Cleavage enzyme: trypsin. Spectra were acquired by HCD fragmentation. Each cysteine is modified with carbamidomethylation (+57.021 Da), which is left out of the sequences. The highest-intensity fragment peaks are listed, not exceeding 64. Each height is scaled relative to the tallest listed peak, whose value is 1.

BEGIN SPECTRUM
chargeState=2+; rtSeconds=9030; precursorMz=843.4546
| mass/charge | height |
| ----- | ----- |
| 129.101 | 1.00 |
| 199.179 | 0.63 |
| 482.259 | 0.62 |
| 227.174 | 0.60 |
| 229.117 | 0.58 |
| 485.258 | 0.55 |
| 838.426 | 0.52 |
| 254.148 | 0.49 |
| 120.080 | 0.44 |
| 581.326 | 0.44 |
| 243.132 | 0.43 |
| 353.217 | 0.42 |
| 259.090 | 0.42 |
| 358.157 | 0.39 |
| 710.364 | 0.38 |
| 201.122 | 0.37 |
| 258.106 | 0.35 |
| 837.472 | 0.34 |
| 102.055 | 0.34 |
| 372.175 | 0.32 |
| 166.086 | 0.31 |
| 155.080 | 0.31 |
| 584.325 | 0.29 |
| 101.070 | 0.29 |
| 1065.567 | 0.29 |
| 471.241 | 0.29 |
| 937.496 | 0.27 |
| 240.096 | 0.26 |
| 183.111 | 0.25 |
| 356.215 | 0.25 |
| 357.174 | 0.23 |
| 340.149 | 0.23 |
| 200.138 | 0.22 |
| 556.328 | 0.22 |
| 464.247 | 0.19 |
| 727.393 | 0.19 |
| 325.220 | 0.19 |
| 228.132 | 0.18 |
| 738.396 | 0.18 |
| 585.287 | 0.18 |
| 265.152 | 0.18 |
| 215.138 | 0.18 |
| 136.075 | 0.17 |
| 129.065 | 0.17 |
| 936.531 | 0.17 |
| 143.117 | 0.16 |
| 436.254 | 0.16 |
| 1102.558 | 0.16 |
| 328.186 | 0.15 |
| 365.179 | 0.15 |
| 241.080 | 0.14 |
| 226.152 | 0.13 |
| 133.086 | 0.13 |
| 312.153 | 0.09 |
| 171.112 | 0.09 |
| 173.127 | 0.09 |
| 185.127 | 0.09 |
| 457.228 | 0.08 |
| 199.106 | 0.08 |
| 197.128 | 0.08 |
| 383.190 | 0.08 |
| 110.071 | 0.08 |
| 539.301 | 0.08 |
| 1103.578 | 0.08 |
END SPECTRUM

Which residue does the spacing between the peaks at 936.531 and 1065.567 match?
The gap is 129.036, which matches glutamate (E), residue mass 129.043.

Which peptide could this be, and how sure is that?
LLEEVPGVVEVEQVF [very high, 99%]

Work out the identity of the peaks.
a2 (199.179), PGVVE internal (482.259), b2 (227.174), b4 (485.258), VPG internal (254.148), Imm-F (120.080), PGVVEV internal (581.326), VPGV internal (353.217), EEV internal (358.157), b8 (837.472), Imm-E (102.055), LEE internal (372.175), y1 (166.086), b5 (584.325), Imm-Q (101.070), b10 (1065.567), LEEV internal (471.241), b3 (356.215), VEQ internal (357.174), EEV-H2O internal (340.149), a5 (556.328), b7 (738.396), y2 (265.152), b9 (936.531), y10 (1102.558), VVE internal (328.186), VEVE internal (457.228), EVPG internal (383.190)

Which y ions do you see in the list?
y1, y2 and y10.

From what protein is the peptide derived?
Putative nitrogen fixation protein YutI (yutI, O32119), residues 97 to 111 (not unique: other genes encoding it, 1).

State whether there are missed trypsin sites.
No missed sites.

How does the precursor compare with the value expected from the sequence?
The theoretical value, m/z 843.4535, yields a relative error of +1.4 ppm.